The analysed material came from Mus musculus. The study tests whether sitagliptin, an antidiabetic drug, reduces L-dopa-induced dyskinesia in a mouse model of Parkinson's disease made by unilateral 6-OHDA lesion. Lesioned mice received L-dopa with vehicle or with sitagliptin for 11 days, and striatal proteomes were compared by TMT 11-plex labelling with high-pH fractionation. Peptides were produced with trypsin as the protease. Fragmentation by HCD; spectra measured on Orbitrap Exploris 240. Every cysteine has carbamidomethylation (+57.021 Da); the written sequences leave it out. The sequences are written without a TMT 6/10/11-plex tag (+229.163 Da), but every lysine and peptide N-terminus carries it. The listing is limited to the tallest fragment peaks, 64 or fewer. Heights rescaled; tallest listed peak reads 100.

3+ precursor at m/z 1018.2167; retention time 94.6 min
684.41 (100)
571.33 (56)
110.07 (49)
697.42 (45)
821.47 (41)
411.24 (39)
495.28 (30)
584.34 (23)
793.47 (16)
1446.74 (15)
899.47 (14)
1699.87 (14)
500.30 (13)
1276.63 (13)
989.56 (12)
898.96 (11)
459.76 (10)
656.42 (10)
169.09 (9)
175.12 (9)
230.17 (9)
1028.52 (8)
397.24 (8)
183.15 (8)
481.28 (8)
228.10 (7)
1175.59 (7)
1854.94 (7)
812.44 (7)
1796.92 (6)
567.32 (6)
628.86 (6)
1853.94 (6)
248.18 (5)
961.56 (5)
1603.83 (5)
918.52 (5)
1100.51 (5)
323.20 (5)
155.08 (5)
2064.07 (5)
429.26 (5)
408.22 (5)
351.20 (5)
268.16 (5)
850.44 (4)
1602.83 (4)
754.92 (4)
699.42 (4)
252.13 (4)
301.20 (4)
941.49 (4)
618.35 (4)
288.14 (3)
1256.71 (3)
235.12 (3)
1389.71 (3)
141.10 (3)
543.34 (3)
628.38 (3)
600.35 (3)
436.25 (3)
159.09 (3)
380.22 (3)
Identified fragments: 110.07 -> imm. H, 141.10 -> internal PA-CO, 155.08 -> internal GP, 169.09 -> internal PA, 175.12 -> y1, 230.17 -> tag ion, 235.12 -> internal HP, 252.13 -> internal GPP, 268.16 -> internal PLG, 301.20 -> b1, 351.20 -> internal PPGV, 408.22 -> internal PPGVG, 411.24 -> b6 2+, 429.26 -> b2, 436.25 -> internal PAPLG, 459.76 -> b7 2+, 495.28 -> b8 2+, 500.30 -> b3, 543.34 -> a4, 567.32 -> y5-NH3, 571.33 -> b4, 584.34 -> y5, 600.35 -> b10 2+, 628.86 -> b11 2+, 656.42 -> a5, 684.41 -> b5, 697.42 -> y6, 793.47 -> a6, 812.44 -> y7, 821.47 -> b6, 850.44 -> y16 2+, 898.96 -> y17 2+, 899.47 -> y17 2+ M+1, 918.52 -> b7, 941.49 -> y8, 961.56 -> a8, 989.56 -> b8, 1028.52 -> y9, 1175.59 -> y10, 1256.71 -> b11, 1276.63 -> y11, 1389.71 -> y12, 1446.74 -> y13, 1602.83 -> y15, 1603.83 -> y15 M+1, 1699.87 -> y16, 1796.92 -> y17, 1853.94 -> y18, 1854.94 -> y18 M+1, 2064.07 -> y20
Top hit: AQAALHPAPLGPPGVGLTFSEDIPALQR 99%
PTMs: only the fixed ones
Chemical formula: C136[13C]4H223N36[15N]O39
Bond coverage: 22 of 27
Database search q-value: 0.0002
Protein: Leucine zipper putative tumor suppressor 1 (Lzts1, P60853)
Species: Mus musculus
Precursor neutral mass: 3051.628 Da